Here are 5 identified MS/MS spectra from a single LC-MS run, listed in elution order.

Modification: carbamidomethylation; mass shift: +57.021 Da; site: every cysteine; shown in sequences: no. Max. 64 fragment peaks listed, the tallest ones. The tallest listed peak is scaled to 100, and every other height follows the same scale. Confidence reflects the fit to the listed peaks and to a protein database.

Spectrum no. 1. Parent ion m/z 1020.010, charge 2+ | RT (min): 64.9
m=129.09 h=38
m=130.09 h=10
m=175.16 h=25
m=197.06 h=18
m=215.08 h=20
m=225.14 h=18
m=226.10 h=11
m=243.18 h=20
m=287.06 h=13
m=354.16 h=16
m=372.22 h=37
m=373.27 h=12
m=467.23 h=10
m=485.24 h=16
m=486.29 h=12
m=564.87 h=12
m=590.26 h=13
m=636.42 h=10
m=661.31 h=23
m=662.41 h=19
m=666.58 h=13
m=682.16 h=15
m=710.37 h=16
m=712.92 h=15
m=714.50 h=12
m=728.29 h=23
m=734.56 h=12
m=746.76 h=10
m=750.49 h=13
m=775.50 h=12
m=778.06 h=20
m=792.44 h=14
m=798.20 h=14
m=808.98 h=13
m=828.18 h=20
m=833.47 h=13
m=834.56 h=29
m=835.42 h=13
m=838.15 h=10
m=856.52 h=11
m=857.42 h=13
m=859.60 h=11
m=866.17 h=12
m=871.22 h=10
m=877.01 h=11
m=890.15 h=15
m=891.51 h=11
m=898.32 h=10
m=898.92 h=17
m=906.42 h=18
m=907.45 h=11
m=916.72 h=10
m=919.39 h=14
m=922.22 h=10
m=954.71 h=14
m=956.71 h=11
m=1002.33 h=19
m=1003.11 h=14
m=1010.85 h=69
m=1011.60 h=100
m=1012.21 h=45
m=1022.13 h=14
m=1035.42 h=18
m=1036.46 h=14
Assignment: EIELKDKFENMGAQMVR selected as M+1
Est. probability: 98%
Alternative assignments: none
Fragment assignments: 175.16 (y1+); 661.31 (y6+); 792.44 (y7+); 906.42 (y8+); 1035.42 (y9+); 243.18 (b2+); 372.22 (b3+); 485.24 (b4+); 728.29 (b6+); 856.52 (b7+); 225.14 (b2-H2O+); 354.16 (b3-H2O+); 467.23 (b4-H2O+); 710.37 (b6-H2O+); 215.08 (a2+); 1010.85 (parent-H2O++); 373.27 (b3+ isotope); 907.45 (y8+ isotope); 1036.46 (y9+ isotope)

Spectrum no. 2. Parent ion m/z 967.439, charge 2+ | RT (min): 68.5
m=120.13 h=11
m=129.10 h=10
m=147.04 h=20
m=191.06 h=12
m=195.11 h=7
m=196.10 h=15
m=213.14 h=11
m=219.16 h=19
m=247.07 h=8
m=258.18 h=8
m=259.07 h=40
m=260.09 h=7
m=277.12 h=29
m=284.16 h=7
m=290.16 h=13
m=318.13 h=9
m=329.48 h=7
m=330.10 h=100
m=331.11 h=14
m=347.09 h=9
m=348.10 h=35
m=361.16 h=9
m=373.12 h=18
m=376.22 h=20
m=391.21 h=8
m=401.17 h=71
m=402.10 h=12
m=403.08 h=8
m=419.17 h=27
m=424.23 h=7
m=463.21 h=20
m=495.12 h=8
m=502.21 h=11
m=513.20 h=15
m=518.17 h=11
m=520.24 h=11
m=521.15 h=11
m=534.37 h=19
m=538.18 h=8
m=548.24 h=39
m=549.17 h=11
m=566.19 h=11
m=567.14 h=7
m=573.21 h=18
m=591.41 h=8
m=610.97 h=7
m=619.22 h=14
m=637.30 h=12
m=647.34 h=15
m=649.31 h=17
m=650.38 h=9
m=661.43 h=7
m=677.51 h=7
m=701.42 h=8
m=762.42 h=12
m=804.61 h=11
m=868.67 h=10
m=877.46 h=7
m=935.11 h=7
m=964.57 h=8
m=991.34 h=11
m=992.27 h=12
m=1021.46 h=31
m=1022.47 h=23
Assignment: EM[+15.9949]AAFAQFGSDLDASTQK selected as M+1
Est. probability: 99%
Alternative assignments: none
Fragment assignments: 147.04 (y1+); 376.22 (y3+); 463.21 (y4+); 534.37 (y5+); 649.31 (y6+); 762.42 (y7+); 877.46 (y8+); 964.57 (y9+); 1021.46 (y10+); 277.12 (b2+); 348.10 (b3+); 419.17 (b4+); 566.19 (b5+); 637.30 (b6+); 129.10 (y1-H2O+); 258.18 (y2-NH3+); 259.07 (b2-H2O+); 330.10 (b3-H2O+); 401.17 (b4-H2O+); 548.24 (b5-H2O+); 619.22 (b6-H2O+); 391.21 (a4+); 538.18 (a5+); 120.13 (imm F); 402.10 (b4-H2O+ isotope); 549.17 (b5-H2O+ isotope); 650.38 (y6+ isotope); 1022.47 (y10+ isotope)

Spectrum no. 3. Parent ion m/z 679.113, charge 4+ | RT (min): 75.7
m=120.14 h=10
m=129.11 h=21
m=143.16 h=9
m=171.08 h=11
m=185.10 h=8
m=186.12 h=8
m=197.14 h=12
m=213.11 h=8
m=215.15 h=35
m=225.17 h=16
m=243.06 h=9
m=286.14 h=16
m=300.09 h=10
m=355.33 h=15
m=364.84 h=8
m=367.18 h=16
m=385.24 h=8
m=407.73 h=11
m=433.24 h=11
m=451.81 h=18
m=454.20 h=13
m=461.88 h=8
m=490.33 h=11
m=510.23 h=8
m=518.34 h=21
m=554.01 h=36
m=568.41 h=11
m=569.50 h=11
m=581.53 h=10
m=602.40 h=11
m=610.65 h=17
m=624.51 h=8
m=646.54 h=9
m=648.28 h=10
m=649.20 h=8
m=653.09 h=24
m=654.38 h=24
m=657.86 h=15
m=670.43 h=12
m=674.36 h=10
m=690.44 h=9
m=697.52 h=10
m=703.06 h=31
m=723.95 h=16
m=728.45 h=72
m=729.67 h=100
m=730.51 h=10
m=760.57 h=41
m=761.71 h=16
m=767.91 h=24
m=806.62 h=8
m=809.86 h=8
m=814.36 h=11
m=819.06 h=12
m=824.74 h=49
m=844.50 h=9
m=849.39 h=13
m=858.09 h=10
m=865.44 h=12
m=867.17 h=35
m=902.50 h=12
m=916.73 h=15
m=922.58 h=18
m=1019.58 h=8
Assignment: ELGLDPEKVNVN[+0.9840]GGAIALGHPIGASGAR
Est. probability: 95%
Alternative assignments: none
Fragment assignments: 518.34 (y6+); 728.45 (y8+); 364.84 (y8++); 865.44 (y9+); 922.58 (y10+); 461.88 (y10++); 554.01 (y12++); 674.36 (y15++); 703.06 (y16++); 760.57 (y17++); 809.86 (y18++); 867.17 (y19++); 654.38 (y21+++); 729.67 (y23+++); 824.74 (y26+++); 243.06 (b2+); 300.09 (b3+); 225.17 (b2-H2O+); 510.23 (b5-H2O+); 215.15 (a2+); 385.24 (a4+)

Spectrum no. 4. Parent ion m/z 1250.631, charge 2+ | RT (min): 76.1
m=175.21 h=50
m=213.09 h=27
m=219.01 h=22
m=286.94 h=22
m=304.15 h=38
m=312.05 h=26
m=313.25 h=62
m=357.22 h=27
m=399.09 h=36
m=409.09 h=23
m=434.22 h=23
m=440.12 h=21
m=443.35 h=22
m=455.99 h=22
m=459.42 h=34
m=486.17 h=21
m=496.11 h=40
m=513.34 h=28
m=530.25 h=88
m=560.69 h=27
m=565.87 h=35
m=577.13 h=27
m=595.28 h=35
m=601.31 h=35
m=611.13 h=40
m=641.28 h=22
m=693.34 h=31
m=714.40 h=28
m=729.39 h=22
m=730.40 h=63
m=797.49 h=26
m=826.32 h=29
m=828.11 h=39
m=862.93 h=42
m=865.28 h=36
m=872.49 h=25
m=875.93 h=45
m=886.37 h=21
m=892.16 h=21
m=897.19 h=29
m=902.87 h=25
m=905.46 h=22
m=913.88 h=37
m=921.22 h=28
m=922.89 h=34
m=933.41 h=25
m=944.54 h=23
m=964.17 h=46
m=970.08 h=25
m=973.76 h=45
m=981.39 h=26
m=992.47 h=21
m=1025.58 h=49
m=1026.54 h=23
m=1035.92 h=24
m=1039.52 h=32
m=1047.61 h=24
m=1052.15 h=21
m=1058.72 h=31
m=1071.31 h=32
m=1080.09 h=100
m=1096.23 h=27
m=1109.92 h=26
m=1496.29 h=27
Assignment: VLADNVAGNAAVDFANIDKAPEER selected as M+1
Est. probability: 90%
Alternative assignments: none
Fragment assignments: 175.21 (y1+); 304.15 (y2+); 530.25 (y4+); 601.31 (y5+); 729.39 (y6+); 1071.31 (y9+); 944.54 (y18++); 213.09 (b2+); 399.09 (b4+); 513.34 (b5+); 595.28 (b6-NH3+); 826.32 (y7-H2O+ or a9+)

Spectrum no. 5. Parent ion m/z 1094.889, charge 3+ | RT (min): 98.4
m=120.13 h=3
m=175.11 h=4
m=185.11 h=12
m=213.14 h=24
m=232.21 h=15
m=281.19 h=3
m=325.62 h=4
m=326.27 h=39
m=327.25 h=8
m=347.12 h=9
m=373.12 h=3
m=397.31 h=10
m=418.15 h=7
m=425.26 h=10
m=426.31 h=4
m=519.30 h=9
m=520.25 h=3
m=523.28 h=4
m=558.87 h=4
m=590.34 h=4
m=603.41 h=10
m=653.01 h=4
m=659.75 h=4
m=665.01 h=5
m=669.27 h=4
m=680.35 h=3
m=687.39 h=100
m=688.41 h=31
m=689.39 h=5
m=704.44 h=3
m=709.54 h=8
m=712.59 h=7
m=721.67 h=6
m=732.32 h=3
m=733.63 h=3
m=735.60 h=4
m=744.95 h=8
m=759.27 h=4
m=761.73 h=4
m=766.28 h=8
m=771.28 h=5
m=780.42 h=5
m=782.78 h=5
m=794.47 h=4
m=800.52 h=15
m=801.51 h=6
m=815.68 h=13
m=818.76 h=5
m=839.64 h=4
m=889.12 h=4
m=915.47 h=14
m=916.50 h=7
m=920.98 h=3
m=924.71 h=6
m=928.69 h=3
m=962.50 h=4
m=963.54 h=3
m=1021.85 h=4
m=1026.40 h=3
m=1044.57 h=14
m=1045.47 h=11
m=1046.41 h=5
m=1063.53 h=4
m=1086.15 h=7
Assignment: VILVPESAHGTNPATAAFAGFSVEDIPATADGR selected as M+1
Est. probability: 95%
Alternative assignments: none
Fragment assignments: 175.11 (y1+); 232.21 (y2+); 347.12 (y3+); 418.15 (y4+); 519.30 (y5+); 590.34 (y6+); 687.39 (y7+); 800.52 (y8+); 915.47 (y9+); 1044.57 (y10+); 213.14 (b2+); 326.27 (b3+); 425.26 (b4+); 815.68 (b17++); 924.71 (b19++); 185.11 (a2+); 397.31 (a4+); 120.13 (imm F); 520.25 (y5+ isotope); 688.41 (y7+ isotope); 801.51 (y8+ isotope); 916.50 (y9+ isotope); 1045.47 (y10+ isotope)

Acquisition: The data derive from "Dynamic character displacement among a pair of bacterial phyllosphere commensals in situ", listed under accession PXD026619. The study's record names Rhizobium sp. Leaf68 and Sphingomonas sp. Leaf257. Two leaf commensal bacteria, Sphingomonas Leaf257 and Rhizobium Leaf68, were recovered from Arabidopsis phyllosphere after mono- or co-colonization and their proteomes compared. Growth on agar served as a reference to in planta conditions. The aim was to test whether co-occurrence shifts proteome allocation. Digestion enzyme: trypsin. The measurements used Orbitrap Fusion as the mass spectrometer and HCD for fragmentation. Low-resolution MS/MS; allow 0.5 m/z on fragment masses.